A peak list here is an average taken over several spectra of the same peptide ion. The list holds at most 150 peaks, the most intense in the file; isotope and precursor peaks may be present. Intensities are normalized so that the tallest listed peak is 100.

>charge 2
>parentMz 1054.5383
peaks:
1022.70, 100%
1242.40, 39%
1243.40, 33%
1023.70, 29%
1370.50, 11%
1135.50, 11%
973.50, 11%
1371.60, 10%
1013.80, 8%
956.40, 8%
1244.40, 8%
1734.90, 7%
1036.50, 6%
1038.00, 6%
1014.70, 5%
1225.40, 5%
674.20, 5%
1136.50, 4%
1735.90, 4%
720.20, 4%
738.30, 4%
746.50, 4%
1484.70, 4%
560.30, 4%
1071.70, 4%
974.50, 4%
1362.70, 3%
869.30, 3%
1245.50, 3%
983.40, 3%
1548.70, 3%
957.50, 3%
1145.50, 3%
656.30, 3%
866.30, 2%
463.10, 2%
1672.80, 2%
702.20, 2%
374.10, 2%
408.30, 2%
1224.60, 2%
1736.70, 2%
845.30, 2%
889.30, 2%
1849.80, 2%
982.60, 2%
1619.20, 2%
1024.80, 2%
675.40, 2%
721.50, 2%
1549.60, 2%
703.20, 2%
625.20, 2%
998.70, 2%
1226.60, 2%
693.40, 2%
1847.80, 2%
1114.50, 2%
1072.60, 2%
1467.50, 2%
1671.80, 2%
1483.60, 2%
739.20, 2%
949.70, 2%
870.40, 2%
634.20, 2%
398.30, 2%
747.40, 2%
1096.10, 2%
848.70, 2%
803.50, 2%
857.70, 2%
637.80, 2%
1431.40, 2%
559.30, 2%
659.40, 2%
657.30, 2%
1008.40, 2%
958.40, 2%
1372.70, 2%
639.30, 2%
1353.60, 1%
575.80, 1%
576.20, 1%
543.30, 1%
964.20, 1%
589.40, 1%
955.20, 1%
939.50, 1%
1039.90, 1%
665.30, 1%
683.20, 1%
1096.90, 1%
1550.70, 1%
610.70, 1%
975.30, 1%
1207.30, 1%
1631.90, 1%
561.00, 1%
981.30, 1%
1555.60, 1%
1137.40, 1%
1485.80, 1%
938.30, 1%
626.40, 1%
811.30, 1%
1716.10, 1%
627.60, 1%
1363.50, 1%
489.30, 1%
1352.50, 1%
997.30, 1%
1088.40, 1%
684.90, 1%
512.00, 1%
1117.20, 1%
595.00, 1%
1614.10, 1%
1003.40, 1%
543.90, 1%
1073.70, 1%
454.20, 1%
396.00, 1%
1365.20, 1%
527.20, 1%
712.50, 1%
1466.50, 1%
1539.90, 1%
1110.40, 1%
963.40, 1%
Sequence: GSSVM[Oxidation]FLKPGDQVSVADLNK (confidence 99%)
Molecular formula: C91H150N24O31S | Theoretical neutral mass: 2107.0620 Da | Share of listed intensity explained: 38% | Protein: D-alanyl-D-alanine carboxypeptidase DacC (dacC, P08506) | Position in protein: 107-126 | Organism: Escherichia coli | Residues the ladder does not order: G1-S2, S3-F6, G10-D11, S14-V15, A16-D17, N19-K20
Fragment assignments:
ion	m/z
y3	374.10
y5	560.30
b6	625.20
b7-18	720.20
b7	738.30
b7 isotope	739.20
y7	746.50
y7 isotope	747.40
y8	845.30
b8	866.30
y9-17	956.40
y9-17 isotope	957.50
y9	973.50
y9 isotope	974.50
y18^2+	982.60
b11	1135.50
b11 isotope	1136.50
y11	1145.50
y12-18	1224.60
y12	1242.40
y12 isotope	1243.40
b13	1362.70
b13 isotope	1363.50
y13	1370.50
y13 isotope	1371.60
b15	1548.70
b15 isotope	1549.60
b17	1734.90
b17 isotope	1735.90
b18	1847.80

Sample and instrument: Organism: Escherichia coli. Frag. method: CID. Expect fragment mass errors of up to 0.5 m/z.